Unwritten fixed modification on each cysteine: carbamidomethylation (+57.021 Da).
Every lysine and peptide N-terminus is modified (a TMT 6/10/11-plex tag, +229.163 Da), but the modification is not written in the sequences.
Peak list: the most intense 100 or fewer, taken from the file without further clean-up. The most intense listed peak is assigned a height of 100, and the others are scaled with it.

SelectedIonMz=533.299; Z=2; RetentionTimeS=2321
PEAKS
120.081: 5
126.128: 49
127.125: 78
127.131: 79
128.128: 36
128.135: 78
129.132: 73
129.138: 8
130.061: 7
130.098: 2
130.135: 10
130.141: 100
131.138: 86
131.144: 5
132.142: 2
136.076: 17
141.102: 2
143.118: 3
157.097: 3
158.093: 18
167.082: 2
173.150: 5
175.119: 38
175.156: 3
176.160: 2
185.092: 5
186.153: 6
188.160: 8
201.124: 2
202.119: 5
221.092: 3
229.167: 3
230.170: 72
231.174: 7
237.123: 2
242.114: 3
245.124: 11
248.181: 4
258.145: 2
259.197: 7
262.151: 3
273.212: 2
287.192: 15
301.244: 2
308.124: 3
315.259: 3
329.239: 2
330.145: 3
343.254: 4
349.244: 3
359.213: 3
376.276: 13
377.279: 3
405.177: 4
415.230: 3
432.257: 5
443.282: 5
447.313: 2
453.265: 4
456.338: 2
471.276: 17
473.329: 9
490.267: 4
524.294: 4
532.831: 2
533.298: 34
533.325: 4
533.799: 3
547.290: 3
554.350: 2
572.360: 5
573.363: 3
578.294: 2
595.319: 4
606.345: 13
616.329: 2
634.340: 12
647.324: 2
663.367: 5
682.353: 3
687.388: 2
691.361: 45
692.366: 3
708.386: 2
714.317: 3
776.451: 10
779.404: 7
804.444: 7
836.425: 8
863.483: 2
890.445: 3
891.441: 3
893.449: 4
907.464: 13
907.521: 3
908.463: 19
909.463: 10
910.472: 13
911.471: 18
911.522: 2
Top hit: GPSYGLSR
Chance of being right: 99%
Modified residues: only the fixed ones
Formula: C44[13C]4H77N12[15N]O14
Calculated mass: 1064.5817 Da
Matched intensity: 79%
Cleavages seen: 7 of 7
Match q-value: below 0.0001
Observed mass: 1064.583 Da
Residues the ladder does not order: none
Peak assignments: 175.119 y1 | 262.151 y2 | 432.257 y4 | 595.319 y5 | 682.353 y6 | 779.404 y7 | 287.192 b1 | 471.276 b3 | 634.340 b4 | 691.361 b5 | 804.444 b6 | 158.093 y1-NH3 | 245.124 y2-NH3 | 415.230 y4-NH3 | 578.294 y5-NH3 | 453.265 b3-H2O | 616.329 b4-H2O | 259.197 a1 | 443.282 a3 | 606.345 a4 | 663.367 a5 | 776.451 a6 | 524.294 parent-H2O++ | 533.298 parent++ | 258.145 int GLS | 308.124 int SYG | 405.177 int PSYG | 136.076 imm. Y | 230.170 tag ion | 126.128 reporter | 127.125 reporter | 127.131 reporter | 128.128 reporter | 128.135 reporter | 129.132 reporter | 129.138 reporter | 130.135 reporter | 130.141 reporter | 131.138 reporter | 131.144 reporter | 132.142 reporter iso1 | 231.174 tag ion iso1 | 533.799 parent++ iso1 | 692.366 b5 iso1

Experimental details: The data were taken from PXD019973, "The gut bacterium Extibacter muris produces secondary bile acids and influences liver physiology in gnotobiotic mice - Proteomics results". Species: Mus musculus. Experimental condition: material: liver. The sample was digested using trypsin. Data acquired on Q Exactive HF.